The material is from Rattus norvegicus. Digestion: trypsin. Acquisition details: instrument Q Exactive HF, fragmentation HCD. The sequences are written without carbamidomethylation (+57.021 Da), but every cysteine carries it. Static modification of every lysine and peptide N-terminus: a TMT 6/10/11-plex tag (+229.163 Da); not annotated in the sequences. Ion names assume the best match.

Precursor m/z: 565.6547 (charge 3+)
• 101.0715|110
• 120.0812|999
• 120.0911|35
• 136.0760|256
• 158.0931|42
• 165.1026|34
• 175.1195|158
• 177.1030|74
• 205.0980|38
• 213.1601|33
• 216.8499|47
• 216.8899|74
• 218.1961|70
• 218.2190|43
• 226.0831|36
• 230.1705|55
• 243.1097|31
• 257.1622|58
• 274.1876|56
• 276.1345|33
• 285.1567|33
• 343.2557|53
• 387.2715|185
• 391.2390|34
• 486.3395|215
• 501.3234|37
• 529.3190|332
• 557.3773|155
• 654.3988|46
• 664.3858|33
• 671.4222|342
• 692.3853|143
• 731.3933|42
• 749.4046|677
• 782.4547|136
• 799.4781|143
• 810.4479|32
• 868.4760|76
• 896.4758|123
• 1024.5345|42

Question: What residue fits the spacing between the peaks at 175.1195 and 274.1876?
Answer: The peaks are 99.0681 apart, matching valine (V) with residue mass 99.0684.

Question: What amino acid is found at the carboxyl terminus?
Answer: Arginine, symbol R.

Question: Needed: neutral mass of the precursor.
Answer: 1693.942 Da [(m/z − 1.00728) × 3].

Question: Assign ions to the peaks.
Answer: 175.1195 is y1; 274.1876 is y2; 387.2715 is y3; 486.3395 is y4; 557.3773 is y5; 671.4222 is y6; 799.4781 is y7; 343.2557 is b1; 529.3190 is b3; 692.3853 is b4; 749.4046 is b5; 896.4758 is b6; 1024.5345 is b7; 158.0931 is y1-NH3; 257.1622 is y2-NH3; 654.3988 is y6-NH3; 782.4547 is y7-NH3; 731.3933 is b5-H2O; 501.3234 is a3; 664.3858 is a4; 868.4760 is a6; 177.1030 is int(GF-CO); 205.0980 is int(GF); 213.1601 is int(VL); 243.1097 is int(QN); 276.1345 is int(FQ); 285.1567 is int(NAV); 101.0715 is immonium Q; 120.0812 is immonium F; 136.0760 is immonium Y; 230.1705 is intact tag

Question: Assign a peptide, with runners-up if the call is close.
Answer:
- LGEYGFQNAVLVR (confidence 0.99)

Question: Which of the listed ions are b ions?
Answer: b1, b3, b4, b5, b6 and b7.

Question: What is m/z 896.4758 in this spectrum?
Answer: Ion b6 is the peak at m/z 896.4758: the first 6 residues (LGEYGF), charge 1+.